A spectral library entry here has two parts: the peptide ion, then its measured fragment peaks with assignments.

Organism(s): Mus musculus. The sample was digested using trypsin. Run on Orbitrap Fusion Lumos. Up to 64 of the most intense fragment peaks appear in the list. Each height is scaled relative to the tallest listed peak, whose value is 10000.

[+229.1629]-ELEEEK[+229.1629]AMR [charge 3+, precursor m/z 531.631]
* 102.055 <2443> (immonium E)
* 156.102 <943>
* 178.326 <705>
* 201.123 <1682>
* 219.134 <4612>
* 230.150 <1081>
* 230.170 <8075> (cleaved tag)
* 260.204 <757>
* 273.212 <1701>
* 290.171 <2851>
* 324.218 <785>
* 346.654 <830>
* 359.213 <1595> (b(1))
* 367.734 <3780> (y(4) 2+)
* 376.275 <1993>
* 409.228 <823>
* 423.250 <1315> (y(5)-H2O 2+)
* 429.132 <709>
* 432.255 <1806> (y(5) 2+)
* 457.761 <967>
* 465.294 <3929>
* 466.251 <719>
* 469.206 <757>
* 472.296 <2986> (b(2))
* 473.328 <848>
* 474.300 <1497>
* 475.344 <5065>
* 482.201 <2153>
* 488.911 <1132>
* 496.776 <1260> (y(6) 2+)
* 498.966 <706>
* 501.322 <814>
* 511.623 <3068>
* 525.627 <4046> (p-H2O 3+)
* 528.201 <1073>
* 535.270 <1140>
* 546.195 <2289>
* 560.193 <2480>
* 595.730 <1629>
* 601.339 <6834> (b(3))
* 617.839 <1190> (y(8) 2+)
* 638.363 <2979>
* 643.354 <1230>
* 647.429 <1114>
* 652.360 <10000>
* 673.881 <2023>
* 678.872 <892>
* 687.879 <7544>
* 696.393 <765>
* 696.885 <3001>
* 702.386 <1355> (a(4))
* 717.879 <1129>
* 718.378 <2227>
* 719.883 <3746>
* 720.375 <1484>
* 730.381 <5806> (b(4))
* 734.460 <2478> (y(4))
* 833.456 <1096>
* 859.423 <3040> (b(5))
* 863.503 <1008> (y(5))
* 904.492 <3874>
* 908.499 <3068>
* 946.456 <700>
* 963.480 <912>
Probability correct: 0.90

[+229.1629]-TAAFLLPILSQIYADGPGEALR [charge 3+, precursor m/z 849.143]
* 101.071 <431> (immonium Q)
* 102.055 <276> (immonium E)
* 120.081 <925> (immonium F)
* 136.075 <457> (immonium Y)
* 175.119 <1250> (y(1))
* 178.325 <883>
* 183.149 <2137> (LP-CO internal)
* 201.123 <416> (LS internal)
* 211.144 <1842> (LP internal)
* 213.087 <735>
* 216.097 <699> (SQ internal)
* 230.170 <1683> (cleaved tag)
* 243.133 <534>
* 324.228 <860> (LLP internal)
* 329.182 <485> (LSQ internal)
* 359.240 <892> (y(3))
* 367.225 <613>
* 376.275 <1572>
* 393.249 <702>
* 395.192 <512>
* 400.275 <268>
* 402.254 <465> (b(2))
* 411.259 <285> (PILS internal)
* 423.767 <1317>
* 456.242 <302>
* 472.294 <1232>
* 473.291 <1401> (b(3))
* 487.226 <273>
* 489.359 <390>
* 505.317 <276>
* 539.318 <395> (PILSQ internal)
* 592.365 <430> (a(4))
* 599.371 <308>
* 620.360 <4155> (b(4))
* 642.356 <799> (y(6))
* 682.352 <428> (y(7)-NH3)
* 699.377 <6689> (y(7))
* 701.368 <378>
* 702.353 <345>
* 705.448 <405> (a(5))
* 714.398 <452>
* 733.444 <7578> (b(5))
* 814.403 <1300> (y(8))
* 818.532 <381> (a(6))
* 828.440 <412>
* 845.525 <350>
* 846.527 <10000> (b(6))
* 885.441 <1753> (y(9))
* 929.487 <282>
* 973.445 <902>
* 974.443 <1198>
* 1048.503 <4080> (y(10))
* 1056.664 <1221> (b(8))
* 1058.530 <798>
* 1086.528 <1141>
* 1087.526 <2159>
* 1161.587 <1331> (y(11))
* 1172.573 <1140>
* 1199.612 <644>
* 1200.609 <1265>
* 1289.647 <319> (y(12))
* 1376.676 <1017> (y(13))
* 1489.759 <389> (y(14))
* 1699.896 <275> (y(16))
Probability correct: 0.99